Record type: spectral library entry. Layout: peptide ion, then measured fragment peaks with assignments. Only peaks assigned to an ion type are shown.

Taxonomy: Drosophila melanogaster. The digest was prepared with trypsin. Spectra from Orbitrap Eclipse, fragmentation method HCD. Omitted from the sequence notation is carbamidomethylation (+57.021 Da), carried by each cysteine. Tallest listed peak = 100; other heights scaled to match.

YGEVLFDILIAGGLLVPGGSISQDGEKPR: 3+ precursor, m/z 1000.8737
221.092 5 b2
228.134 3 internal GGL
229.118 3 internal EV
272.172 3 y2
286.140 4 internal GEV
299.171 3 internal IAGG
341.217 4 internal GGLL
342.202 2 internal EVL
350.134 15 b3
376.187 4 internal LFD
400.266 3 y3
421.207 5 a4
449.202 7 b4
489.270 4 internal EVLF
534.293 2 a5
562.288 4 b5
586.330 12 y5
664.333 28 y13(2+)
709.354 2 b6
713.866 4 y14(2+)
824.382 3 b7
916.447 6 y8
937.468 6 b8
1050.548 6 b9
1116.562 2 y10
1163.633 3 b10
1220.165 2 y24(2+)
1230.607 5 y12
1309.648 3 y13-H2O
1310.640 4 y13-NH3
1327.658 100 y13
1348.712 7 b13
1426.727 12 y14
1539.812 6 y15
1766.934 3 y18
1837.974 3 y19
Confidence: 99%

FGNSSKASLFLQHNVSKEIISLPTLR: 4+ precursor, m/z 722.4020
173.128 5 internal SL-CO
175.119 7 y1
201.123 4 internal SL
205.097 4 b2
215.139 5 internal TL
216.134 3 internal SK
243.655 6 y4(2+)
319.140 3 b3
389.251 3 y3
469.277 7 y4-NH3
486.303 75 y4
599.388 17 y5
621.299 3 b6
659.005 13 b18(3+)
686.419 100 y6
692.337 4 b7
696.701 11 b19(3+)
709.365 4 b13(2+)
734.396 3 b20(3+)
735.436 4 y13(2+)
766.386 10 b14(2+)
779.367 3 b8
799.503 52 y7
803.967 8 y14(2+)
815.920 15 b15(2+)
850.432 7 b16-H2O(2+)
859.439 11 b16(2+)
874.442 3 b9-H2O
892.452 9 b9
912.587 13 y8
914.974 3 b17-NH3(2+)
923.483 10 b17(2+)
978.999 12 b18-H2O(2+)
988.004 13 b18(2+)
1039.520 11 b10
1041.628 8 y9
1044.545 9 b19(2+)
1152.603 6 b11
1256.756 3 y11
1280.663 7 b12
Confidence: 99%

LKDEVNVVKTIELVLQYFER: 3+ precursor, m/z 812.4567
175.119 13 y1
242.186 9 b2
451.228 10 y3
458.187 10 internal DEVN
614.292 25 y4
742.351 46 y5
770.435 11 a7
798.434 17 b7
855.434 100 y6
897.501 20 b8
954.500 50 y7
1025.595 9 b9
1067.584 47 y8
1097.588 15 y18(2+)
1098.089 23 y18(2+) 13C
1196.628 52 y9
1309.709 23 y10
1410.758 31 y11
1538.855 21 y12
1637.914 10 y13
Confidence: 99%

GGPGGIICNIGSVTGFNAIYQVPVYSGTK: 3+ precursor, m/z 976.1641
169.133 3 internal VP-CO
186.087 3 internal NA
197.128 5 internal VP
262.119 4 internal FN
292.130 14 internal YQ
299.172 3 internal NAI
305.182 5 y3
319.140 3 internal GFN
325.187 3 internal QVP
326.146 7 b5
360.193 4 internal PVY
390.178 5 internal GFNA
391.198 3 internal YQV
392.214 14 y4
405.214 3 internal IYQ
411.236 14 a6
420.188 5 internal TGFN
421.220 3 b6-H2O
439.230 16 b6
447.224 3 internal PVYS
524.320 7 a7
552.315 12 b7
555.278 19 y5
605.295 3 internal PVYSGT
654.346 3 y6
712.346 6 b8
733.388 7 y7-H2O
751.399 100 y7
809.364 4 b9-NH3
826.390 3 b9
850.468 28 y8
922.448 8 b10-NH3
939.472 12 b10
960.515 3 y9-H2O
961.497 11 y9-NH3
978.526 16 y9
996.494 4 b11
1065.516 5 b12-H2O
1083.528 5 b12
1141.591 56 y10
1164.583 4 b13-H2O
1182.595 6 b13
1254.675 14 y11
1283.644 4 b14
1325.712 6 y12
1340.665 6 b15
1439.755 4 y13
1568.807 4 y14-H2O
1672.815 3 b18
Confidence: 99%